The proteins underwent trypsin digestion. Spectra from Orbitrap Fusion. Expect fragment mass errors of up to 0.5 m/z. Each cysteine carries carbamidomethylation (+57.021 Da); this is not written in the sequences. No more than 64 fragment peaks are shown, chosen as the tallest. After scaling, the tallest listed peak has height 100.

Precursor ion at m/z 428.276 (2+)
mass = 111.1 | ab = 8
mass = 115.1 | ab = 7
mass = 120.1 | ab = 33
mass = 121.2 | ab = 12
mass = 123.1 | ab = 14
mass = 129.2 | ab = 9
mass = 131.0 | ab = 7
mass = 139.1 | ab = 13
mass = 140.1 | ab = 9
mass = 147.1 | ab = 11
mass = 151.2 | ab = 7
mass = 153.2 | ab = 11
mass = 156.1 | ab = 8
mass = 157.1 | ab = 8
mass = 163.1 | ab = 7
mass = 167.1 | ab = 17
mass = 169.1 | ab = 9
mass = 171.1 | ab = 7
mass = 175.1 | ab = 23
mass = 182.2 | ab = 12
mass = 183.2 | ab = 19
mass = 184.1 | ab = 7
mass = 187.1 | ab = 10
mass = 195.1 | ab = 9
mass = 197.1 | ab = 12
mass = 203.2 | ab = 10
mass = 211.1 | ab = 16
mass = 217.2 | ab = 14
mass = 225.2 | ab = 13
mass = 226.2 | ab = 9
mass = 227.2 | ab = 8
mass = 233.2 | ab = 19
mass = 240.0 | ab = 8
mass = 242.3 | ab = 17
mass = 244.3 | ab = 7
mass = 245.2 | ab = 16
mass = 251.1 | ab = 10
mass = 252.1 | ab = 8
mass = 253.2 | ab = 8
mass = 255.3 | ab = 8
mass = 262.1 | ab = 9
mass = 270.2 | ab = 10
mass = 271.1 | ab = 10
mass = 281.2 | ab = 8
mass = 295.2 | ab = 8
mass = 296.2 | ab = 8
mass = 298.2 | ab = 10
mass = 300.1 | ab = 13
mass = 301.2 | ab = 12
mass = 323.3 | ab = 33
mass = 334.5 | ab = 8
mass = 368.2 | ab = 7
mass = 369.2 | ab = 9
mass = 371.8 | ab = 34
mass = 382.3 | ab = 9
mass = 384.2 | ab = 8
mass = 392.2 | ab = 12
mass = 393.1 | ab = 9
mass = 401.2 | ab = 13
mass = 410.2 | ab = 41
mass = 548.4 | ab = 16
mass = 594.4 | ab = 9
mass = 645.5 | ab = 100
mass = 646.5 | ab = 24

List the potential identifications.
IPPFLIR [confident, 99%]

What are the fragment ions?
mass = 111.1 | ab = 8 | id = ?
mass = 115.1 | ab = 7 | id = ?
mass = 120.1 | ab = 33 | id = imm F
mass = 121.2 | ab = 12 | id = ?
mass = 123.1 | ab = 14 | id = ?
mass = 129.2 | ab = 9 | id = ?
mass = 131.0 | ab = 7 | id = ?
mass = 139.1 | ab = 13 | id = ?
mass = 140.1 | ab = 9 | id = ?
mass = 147.1 | ab = 11 | id = ?
mass = 151.2 | ab = 7 | id = ?
mass = 153.2 | ab = 11 | id = ?
mass = 156.1 | ab = 8 | id = ?
mass = 157.1 | ab = 8 | id = ?
mass = 163.1 | ab = 7 | id = ?
mass = 167.1 | ab = 17 | id = ?
mass = 169.1 | ab = 9 | id = ?
mass = 171.1 | ab = 7 | id = ?
mass = 175.1 | ab = 23 | id = y1+
mass = 182.2 | ab = 12 | id = ?
mass = 183.2 | ab = 19 | id = a2+
mass = 184.1 | ab = 7 | id = ?
mass = 187.1 | ab = 10 | id = ?
mass = 195.1 | ab = 9 | id = ?
mass = 197.1 | ab = 12 | id = ?
mass = 203.2 | ab = 10 | id = ?
mass = 211.1 | ab = 16 | id = b2+
mass = 217.2 | ab = 14 | id = ?
mass = 225.2 | ab = 13 | id = ?
mass = 226.2 | ab = 9 | id = ?
mass = 227.2 | ab = 8 | id = ?
mass = 233.2 | ab = 19 | id = ?
mass = 240.0 | ab = 8 | id = ?
mass = 242.3 | ab = 17 | id = ?
mass = 244.3 | ab = 7 | id = ?
mass = 245.2 | ab = 16 | id = ?
mass = 251.1 | ab = 10 | id = ?
mass = 252.1 | ab = 8 | id = ?
mass = 253.2 | ab = 8 | id = ?
mass = 255.3 | ab = 8 | id = ?
mass = 262.1 | ab = 9 | id = ?
mass = 270.2 | ab = 10 | id = y2-H2O+
mass = 271.1 | ab = 10 | id = ?
mass = 281.2 | ab = 8 | id = ?
mass = 295.2 | ab = 8 | id = ?
mass = 296.2 | ab = 8 | id = ?
mass = 298.2 | ab = 10 | id = ?
mass = 300.1 | ab = 13 | id = ?
mass = 301.2 | ab = 12 | id = ?
mass = 323.3 | ab = 33 | id = y5++
mass = 334.5 | ab = 8 | id = ?
mass = 368.2 | ab = 7 | id = ?
mass = 369.2 | ab = 9 | id = ?
mass = 371.8 | ab = 34 | id = y6++
mass = 382.3 | ab = 9 | id = ?
mass = 384.2 | ab = 8 | id = y3-NH3+
mass = 392.2 | ab = 12 | id = ?
mass = 393.1 | ab = 9 | id = ?
mass = 401.2 | ab = 13 | id = y3+
mass = 410.2 | ab = 41 | id = ?
mass = 548.4 | ab = 16 | id = y4+
mass = 594.4 | ab = 9 | id = ?
mass = 645.5 | ab = 100 | id = y5+
mass = 646.5 | ab = 24 | id = y5+ isotope

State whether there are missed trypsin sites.
The peptide contains none.

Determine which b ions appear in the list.
b2.

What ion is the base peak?
The annotation at m/z 645.5 is y5+, which stands for the last 5 residues (PFLIR), charge 1+.